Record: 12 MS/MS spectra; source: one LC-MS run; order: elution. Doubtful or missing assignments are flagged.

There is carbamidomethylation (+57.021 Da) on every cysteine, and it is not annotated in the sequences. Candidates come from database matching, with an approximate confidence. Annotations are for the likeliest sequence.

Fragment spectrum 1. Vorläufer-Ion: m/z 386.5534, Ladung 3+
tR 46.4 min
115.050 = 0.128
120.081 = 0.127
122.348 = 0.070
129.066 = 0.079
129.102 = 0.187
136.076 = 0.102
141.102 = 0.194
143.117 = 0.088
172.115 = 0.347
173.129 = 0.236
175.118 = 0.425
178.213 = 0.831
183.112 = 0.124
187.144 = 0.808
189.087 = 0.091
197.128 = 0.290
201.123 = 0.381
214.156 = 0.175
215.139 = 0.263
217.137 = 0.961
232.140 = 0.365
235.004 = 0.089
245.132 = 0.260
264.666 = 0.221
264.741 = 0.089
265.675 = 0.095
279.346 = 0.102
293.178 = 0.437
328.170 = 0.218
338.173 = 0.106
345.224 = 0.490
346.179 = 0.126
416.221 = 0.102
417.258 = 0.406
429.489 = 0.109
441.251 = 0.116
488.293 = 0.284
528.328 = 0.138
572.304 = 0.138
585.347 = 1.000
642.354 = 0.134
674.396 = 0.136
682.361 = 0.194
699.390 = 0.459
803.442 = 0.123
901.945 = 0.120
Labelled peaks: {"y1 +R": 175.118, "y2 +K(gg)": 417.258, "y3 +A": 488.293, "y4 +P": 585.347, "y4++": 293.178, "y5 +N": 699.390, "b2 +ML": 245.132, "b3 +T": 346.179, "y5-NH3": 682.361, "b3-H2O": 328.170, "b4-H2O": 441.251, "a2": 217.137, "internal-LT-CO": 187.144, "internal-LT-H2O": 197.128, "internal-LT": 215.139}
Proposed sequence: MLTINPAK(gg)R
Confidence: 0.99
Molecular formula: C49H88N16O14S
Precursor mass error: -0.3 ppm
Intensity explained: 52%

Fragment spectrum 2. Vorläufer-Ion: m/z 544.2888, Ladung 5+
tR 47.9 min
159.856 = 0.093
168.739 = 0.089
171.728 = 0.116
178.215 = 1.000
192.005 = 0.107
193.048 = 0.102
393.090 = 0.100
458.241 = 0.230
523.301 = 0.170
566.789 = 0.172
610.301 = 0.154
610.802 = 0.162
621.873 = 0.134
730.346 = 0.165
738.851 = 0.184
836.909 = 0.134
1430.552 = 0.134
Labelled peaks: {"y4": 458.241, "y10++": 566.789, "y11++ +S": 610.301, "y13++ +QE": 738.851, "y15++ +PV": 836.909, "b7++": 523.301, "y13-NH3++": 730.346, "y11++ isotope": 610.802}
Proposed sequence: RHPLK(gg)WLPVQESSTDDKKPGER
Confidence: 0.60

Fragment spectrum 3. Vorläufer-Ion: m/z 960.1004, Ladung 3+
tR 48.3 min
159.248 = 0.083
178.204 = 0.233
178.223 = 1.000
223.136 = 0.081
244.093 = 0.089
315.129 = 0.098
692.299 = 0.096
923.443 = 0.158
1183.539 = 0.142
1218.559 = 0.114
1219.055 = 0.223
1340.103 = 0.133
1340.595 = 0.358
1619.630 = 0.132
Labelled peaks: {"y16++": 923.443, "y21++": 1218.559, "y24++ +DGA": 1340.103, "b3 +AQD": 315.129, "y21++ isotope": 1219.055, "y24++ isotope": 1340.595}
Proposed sequence: AQDGAAMEMQPLKSEEGGDGDEK(gg)DKK
Confidence: 0.20
Runners-up: AQDGAAMEMQPLKSEEGGDGDEKDK(gg)K (0.20); AQDGAAMEMQPLK(gg)SEEGGDGDEKDKK (0.15)
The peaks do not settle the modification site.

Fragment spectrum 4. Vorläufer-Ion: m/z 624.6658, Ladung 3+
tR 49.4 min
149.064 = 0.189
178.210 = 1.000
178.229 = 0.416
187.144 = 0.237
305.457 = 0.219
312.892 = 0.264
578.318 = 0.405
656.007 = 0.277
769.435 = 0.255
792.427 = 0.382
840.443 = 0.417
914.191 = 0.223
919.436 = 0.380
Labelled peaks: {"y7": 919.436, "b9": 769.435, "b10 +A": 840.443}
Proposed sequence: VDKAAAAAAALQAK(gg)SDEK
Confidence: 0.45
Runners-up: VDKAAAAAAALQAKSDEK(gg) (0.10); VDK(gg)AAAAAAALQAKSDEK (0.05)
The peaks do not settle the modification site.

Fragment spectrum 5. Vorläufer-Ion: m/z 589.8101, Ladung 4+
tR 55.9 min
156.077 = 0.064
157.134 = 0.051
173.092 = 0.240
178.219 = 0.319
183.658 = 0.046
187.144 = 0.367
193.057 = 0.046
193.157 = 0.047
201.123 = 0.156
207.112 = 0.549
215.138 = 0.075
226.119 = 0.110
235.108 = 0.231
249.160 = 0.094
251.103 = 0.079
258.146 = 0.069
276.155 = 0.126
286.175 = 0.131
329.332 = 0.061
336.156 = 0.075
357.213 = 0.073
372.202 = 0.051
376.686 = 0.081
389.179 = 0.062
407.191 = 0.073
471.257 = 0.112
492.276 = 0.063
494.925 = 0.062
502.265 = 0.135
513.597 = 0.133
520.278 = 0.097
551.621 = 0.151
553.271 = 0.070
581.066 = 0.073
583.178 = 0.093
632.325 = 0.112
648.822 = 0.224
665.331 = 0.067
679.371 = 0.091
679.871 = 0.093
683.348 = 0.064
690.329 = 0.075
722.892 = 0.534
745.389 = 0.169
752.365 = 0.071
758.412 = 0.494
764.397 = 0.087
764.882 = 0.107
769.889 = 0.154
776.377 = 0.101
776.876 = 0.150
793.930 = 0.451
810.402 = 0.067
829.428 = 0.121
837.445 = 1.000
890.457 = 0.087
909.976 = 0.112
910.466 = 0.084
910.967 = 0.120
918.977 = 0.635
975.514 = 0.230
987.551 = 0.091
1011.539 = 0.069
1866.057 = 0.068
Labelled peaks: {"y2 +EK": 276.155, "y5 +EQV": 632.325, "y8 +NKL": 987.551, "y10++ +K(gg)Q": 679.371, "y11++ +S": 722.892, "y12++ +A": 758.412, "y13++ +A": 793.930, "y14++ +S": 837.445, "y15++ +Y": 918.977, "y16++ +L": 975.514, "b2 +YA": 235.108, "b3 +T": 336.156, "b4 +A": 407.191, "b5 +L": 520.278, "b6 +Y": 683.348, "y2-H2O": 258.146, "y3-H2O": 357.213, "y15-H2O++": 909.976, "y15-NH3++": 910.466, "b4-H2O": 389.179, "b5-H2O": 502.265, "b6-H2O": 665.331, "b7-H2O": 752.365, "a2": 207.112, "internal-AT": 173.092, "internal-YS": 251.103, "internal-TAL": 286.175, "y10++ isotope": 679.871, "y15-NH3++ isotope": 910.967}
Proposed sequence: YATALYSAASK(gg)QNKLEQVEK
Confidence: 0.65
Runners-up: YATALYSAASKQNK(gg)LEQVEK (0.30)
The peaks do not settle the modification site.

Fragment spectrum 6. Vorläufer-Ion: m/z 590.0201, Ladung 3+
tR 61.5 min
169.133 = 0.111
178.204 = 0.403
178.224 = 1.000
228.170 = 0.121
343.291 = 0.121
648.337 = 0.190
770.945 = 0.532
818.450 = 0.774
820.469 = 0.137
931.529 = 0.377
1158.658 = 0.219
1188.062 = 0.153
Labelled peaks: {"y6": 818.450, "y7 +L": 931.529, "y9 +NL": 1158.658, "y13++": 770.945, "y14++ +V": 820.469, "b2 +KV": 228.170}
Proposed sequence: KVPVSVNLLSK(gg)NLSR
Confidence: 0.90
Molecular formula: C77H138N24O23
Precursor mass error: +1.0 ppm
Intensity explained: 52%

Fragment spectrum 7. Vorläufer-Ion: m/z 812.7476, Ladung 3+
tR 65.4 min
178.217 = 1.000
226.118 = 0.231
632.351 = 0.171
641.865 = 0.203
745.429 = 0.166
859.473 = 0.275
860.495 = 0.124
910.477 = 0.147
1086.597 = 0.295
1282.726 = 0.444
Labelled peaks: {"y5": 632.351, "y6 +I": 745.429, "y7 +N": 859.473, "y9 +NL": 1086.597, "y11 +PV": 1282.726, "y11++": 641.865, "internal-PQ": 226.118}
Proposed sequence: TGAPQYGSYGTAPVNLNIK(gg)TGGR
Confidence: 0.60

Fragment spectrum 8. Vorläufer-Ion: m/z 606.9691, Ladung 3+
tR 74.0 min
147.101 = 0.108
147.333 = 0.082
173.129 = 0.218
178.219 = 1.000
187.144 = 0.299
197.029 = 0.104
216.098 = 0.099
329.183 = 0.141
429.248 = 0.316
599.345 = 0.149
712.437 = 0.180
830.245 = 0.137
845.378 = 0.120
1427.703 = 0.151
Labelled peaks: {"y5": 429.248, "y7 +GL": 599.345, "y8 +I": 712.437, "b6": 845.378}
Proposed sequence: K(gg)DCEVVMMIGLPGAGK
Confidence: 0.90
Molecular formula: C76H131N21O24S3
Precursor mass error: +0.9 ppm
Intensity explained: 25%

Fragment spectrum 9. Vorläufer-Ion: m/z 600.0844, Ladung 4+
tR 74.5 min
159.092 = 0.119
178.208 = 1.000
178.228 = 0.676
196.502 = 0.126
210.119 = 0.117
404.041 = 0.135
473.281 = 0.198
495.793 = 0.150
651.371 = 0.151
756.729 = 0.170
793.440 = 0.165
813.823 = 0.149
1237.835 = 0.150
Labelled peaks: {"y4": 473.281, "b14++": 793.440}
Proposed sequence: K(gg)FGVVLDEIKPSSAPELQAVR
Confidence: 0.40
Runners-up: KFGVVLDEIK(gg)PSSAPELQAVR (0.20)
The peaks do not settle the modification site.

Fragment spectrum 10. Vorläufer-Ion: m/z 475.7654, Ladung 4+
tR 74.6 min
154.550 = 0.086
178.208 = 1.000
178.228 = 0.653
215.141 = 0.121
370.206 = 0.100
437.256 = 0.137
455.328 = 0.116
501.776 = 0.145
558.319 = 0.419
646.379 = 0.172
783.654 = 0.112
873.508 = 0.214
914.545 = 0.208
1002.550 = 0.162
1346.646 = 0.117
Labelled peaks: {"y5": 646.379, "y7 +NL": 873.508, "y7++": 437.256, "y8 +E": 1002.550, "y8++": 501.776, "y9++ +L": 558.319}
Proposed sequence: QK(gg)VDSLLENLEKIEK
Confidence: 0.90
Molecular formula: C82H142N22O29
Precursor mass error: +0.6 ppm
Intensity explained: 33%

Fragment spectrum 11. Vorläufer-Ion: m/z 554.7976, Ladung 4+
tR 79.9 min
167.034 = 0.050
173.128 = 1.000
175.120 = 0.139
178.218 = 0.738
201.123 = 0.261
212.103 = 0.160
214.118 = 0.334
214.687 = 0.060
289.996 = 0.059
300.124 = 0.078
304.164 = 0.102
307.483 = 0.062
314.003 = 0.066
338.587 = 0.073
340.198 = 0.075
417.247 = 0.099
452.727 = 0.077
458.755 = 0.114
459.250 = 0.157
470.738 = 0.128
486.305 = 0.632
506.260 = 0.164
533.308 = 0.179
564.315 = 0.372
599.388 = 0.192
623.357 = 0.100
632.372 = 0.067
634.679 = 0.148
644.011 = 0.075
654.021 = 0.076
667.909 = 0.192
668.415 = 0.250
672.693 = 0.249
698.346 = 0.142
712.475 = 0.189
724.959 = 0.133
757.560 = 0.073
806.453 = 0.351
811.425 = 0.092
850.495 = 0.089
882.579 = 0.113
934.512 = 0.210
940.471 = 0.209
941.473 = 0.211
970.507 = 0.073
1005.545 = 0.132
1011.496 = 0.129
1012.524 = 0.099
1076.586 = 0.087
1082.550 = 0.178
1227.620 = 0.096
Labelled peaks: {"y1 +R": 175.120, "y2 +E": 304.164, "y3 +L": 417.247, "y4 +F": 564.315, "y5 +K(gg)": 806.453, "y6 +Q": 934.512, "y7 +A": 1005.545, "y8 +A": 1076.586, "y16+++": 672.693, "b2 +TV": 201.123, "y6-H2O++": 458.755, "y6-NH3++": 459.250, "b17-H2O++": 1012.524, "a2": 173.128}
Proposed sequence: TVSPDRLELEAAQK(gg)FLER
Confidence: 0.99
Molecular formula: C96H158N28O32
Precursor mass error: +0.7 ppm
Intensity explained: 37%

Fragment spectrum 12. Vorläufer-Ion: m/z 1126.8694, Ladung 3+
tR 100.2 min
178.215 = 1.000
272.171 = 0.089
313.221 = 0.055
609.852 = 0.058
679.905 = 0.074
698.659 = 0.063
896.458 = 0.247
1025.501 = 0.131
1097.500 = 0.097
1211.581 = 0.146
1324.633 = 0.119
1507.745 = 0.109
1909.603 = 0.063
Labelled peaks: {"y2 +PR": 272.171, "y8": 896.458, "y9 +E": 1025.501, "y10 +W": 1211.581, "y23-NH3++": 1324.633}
Proposed sequence: GDLEEAVQMLVEGK(gg)EEGPAAWEGPNQDLPR
Confidence: 0.60

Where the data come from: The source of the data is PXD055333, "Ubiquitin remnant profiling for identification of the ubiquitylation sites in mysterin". Sample source (organism): Homo sapiens. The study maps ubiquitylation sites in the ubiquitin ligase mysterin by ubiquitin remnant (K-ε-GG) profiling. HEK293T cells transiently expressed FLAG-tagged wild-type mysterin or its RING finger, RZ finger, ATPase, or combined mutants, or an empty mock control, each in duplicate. Sample conditions: strain: HEK293T; material: cells; extract: K-ε-GG ubiquitin remnant peptide enrichment. The digest was prepared with trypsin. The peptide ions were fragmented by HCD; the mass spectrometer was Orbitrap Fusion Lumos.